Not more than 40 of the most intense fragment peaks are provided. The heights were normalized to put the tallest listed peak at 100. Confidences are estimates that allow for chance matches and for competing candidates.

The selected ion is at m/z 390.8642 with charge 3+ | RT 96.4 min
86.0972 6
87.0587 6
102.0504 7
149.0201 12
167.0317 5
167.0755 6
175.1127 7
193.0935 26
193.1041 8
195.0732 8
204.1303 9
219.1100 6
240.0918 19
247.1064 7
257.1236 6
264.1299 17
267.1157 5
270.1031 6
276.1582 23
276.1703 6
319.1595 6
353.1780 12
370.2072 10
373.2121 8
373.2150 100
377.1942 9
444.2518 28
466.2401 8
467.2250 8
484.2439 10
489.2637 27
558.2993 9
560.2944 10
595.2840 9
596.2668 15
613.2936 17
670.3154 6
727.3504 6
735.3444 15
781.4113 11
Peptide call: [+57.0215]-QALNENAPTR (medium)
Measured neutral mass: 1169.571 Da
Identified fragments:
- Imm-L/I, 86.0972
- b2, 257.1236
- y2, 276.1703
- b3-NH3, 353.1780
- b3, 370.2072
- y3, 373.2150
- y4, 444.2518
- b4-H2O, 466.2401
- b4-NH3, 467.2250
- b4, 484.2439
- y5, 558.2993
- b5-H2O, 595.2840
- b5-NH3, 596.2668
- b5, 613.2936
- y6-NH3, 670.3154
- b6, 727.3504

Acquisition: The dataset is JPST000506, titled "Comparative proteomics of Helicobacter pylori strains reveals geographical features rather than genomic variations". Sample details: organism: Helicobacter pylori. The enzyme used for digestion was trypsin.